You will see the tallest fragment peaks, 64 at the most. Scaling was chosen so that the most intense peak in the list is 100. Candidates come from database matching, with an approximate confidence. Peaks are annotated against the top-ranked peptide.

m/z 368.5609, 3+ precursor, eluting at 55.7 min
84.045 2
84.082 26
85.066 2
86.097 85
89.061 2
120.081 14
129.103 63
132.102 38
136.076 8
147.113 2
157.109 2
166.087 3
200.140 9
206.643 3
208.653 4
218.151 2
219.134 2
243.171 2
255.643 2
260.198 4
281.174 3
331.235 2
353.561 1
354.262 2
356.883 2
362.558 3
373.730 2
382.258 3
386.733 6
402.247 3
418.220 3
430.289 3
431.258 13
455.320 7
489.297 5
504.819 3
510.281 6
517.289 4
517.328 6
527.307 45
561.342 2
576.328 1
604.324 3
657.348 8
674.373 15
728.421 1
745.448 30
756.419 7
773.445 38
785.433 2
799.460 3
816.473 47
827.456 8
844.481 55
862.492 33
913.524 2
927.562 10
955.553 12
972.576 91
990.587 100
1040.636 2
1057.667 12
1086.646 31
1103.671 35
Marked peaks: y1 +L (132.102) | y2 +K (260.198) | y3 +A (331.235) | b3++ +RVR (206.643) | b4 +D (527.307) | b5 +F (674.373) | b6 +V (773.445) | b7 +A (844.481) | b8 +K (972.576) | y2-NH3 (243.171) | b4-NH3 (510.281) | b4-NH3++ (255.643) | b5-NH3 (657.348) | b6-NH3 (756.419) | b7-NH3 (827.456) | b8-NH3 (955.553) | a6 (745.448) | parent-H2O+++ (362.558) | parent (1103.671) | int. AK (200.140) | imm(K-NH3) (84.082) | imm(L/I) (86.097) | imm(F) (120.081)
Rank 1: RVRDFVAKL (0.99)
Mods: none; Calculated mass: 1102.6611 Da; Error: -0.2 ppm; Explained intensity: 57%; Cleavages seen: 6 of 8; Source protein: Sortilin (SORT1, Q99523); Protein positions: 88-96; Organism: Homo sapiens; Neutral mass: 1102.661 Da

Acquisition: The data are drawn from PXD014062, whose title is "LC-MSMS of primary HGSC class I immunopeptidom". The sample was taken from Homo sapiens. Recorded for this sample: material: ovarian tumor tissue; clinical group: high-grade serous ovarian carcinoma; extract: MHC class I immunoprecipitated peptides (W6/32). Enzyme field: none; sample not digested. Spectra were acquired on Q Exactive HF.